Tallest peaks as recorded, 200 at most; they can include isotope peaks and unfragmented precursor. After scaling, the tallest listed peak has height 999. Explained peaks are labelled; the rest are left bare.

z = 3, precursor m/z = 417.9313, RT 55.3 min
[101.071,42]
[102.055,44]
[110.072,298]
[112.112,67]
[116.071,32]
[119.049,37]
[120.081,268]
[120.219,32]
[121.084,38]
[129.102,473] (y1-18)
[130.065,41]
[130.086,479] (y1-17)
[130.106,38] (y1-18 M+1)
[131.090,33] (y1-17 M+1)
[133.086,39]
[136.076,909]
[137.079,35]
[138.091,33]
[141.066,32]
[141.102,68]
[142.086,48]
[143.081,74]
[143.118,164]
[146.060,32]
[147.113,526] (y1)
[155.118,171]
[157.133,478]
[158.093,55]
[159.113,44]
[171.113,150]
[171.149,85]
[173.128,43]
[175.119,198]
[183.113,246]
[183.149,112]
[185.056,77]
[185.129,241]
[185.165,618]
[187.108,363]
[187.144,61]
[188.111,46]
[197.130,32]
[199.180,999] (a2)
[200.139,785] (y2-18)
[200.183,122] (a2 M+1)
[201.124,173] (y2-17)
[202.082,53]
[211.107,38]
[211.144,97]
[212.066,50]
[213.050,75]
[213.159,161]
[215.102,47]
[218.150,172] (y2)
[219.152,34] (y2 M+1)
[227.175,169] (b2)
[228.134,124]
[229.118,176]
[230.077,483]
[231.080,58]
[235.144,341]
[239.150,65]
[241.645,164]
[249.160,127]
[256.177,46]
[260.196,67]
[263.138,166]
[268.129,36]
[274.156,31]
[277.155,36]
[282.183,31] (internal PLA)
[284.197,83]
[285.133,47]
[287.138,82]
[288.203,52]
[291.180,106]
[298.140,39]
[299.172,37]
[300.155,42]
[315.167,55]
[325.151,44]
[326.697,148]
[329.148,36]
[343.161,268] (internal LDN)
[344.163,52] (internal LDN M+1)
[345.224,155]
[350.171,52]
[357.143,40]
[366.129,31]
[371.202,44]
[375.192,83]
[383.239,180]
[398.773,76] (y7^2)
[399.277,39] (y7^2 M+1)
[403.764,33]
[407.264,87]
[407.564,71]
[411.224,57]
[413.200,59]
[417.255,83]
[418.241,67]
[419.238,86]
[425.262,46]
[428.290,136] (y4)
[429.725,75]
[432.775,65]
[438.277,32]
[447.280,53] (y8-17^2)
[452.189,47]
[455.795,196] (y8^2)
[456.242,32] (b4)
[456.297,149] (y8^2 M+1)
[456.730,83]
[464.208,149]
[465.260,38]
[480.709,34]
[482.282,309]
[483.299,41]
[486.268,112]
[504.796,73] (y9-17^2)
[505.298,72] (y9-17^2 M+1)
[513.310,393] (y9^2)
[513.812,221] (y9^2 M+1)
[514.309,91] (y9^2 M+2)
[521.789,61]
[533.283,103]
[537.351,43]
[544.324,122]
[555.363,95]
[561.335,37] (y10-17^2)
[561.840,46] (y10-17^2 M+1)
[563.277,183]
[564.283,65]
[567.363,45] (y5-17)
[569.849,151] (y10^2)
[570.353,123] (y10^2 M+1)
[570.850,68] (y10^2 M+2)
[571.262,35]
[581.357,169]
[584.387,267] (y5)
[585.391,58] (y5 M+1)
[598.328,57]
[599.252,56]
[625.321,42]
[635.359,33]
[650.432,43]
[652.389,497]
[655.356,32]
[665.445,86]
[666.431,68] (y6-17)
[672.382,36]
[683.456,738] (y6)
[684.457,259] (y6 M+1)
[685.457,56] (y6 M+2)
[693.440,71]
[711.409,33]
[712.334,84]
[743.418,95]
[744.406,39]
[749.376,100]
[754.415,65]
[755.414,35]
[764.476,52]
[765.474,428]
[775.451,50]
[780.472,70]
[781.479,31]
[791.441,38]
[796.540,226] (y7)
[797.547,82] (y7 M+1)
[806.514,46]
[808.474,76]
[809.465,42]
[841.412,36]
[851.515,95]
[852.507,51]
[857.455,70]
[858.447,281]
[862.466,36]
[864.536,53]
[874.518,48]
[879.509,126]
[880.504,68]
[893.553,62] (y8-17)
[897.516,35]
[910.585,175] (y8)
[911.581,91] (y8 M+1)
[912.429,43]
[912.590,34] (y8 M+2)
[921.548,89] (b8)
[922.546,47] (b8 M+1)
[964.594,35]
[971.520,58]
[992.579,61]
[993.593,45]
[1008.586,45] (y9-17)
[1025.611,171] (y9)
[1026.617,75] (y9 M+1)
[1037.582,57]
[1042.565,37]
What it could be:
  LLDNIVRPLAK | 0.99
Modified residues: none; Precursor mass error: +0.8 ppm; Explained intensity: 37%; Measured neutral mass: 1250.772 Da

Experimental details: The sample was taken from Drosophila melanogaster. Digestion: trypsin. Acquisition: HCD on Q Exactive.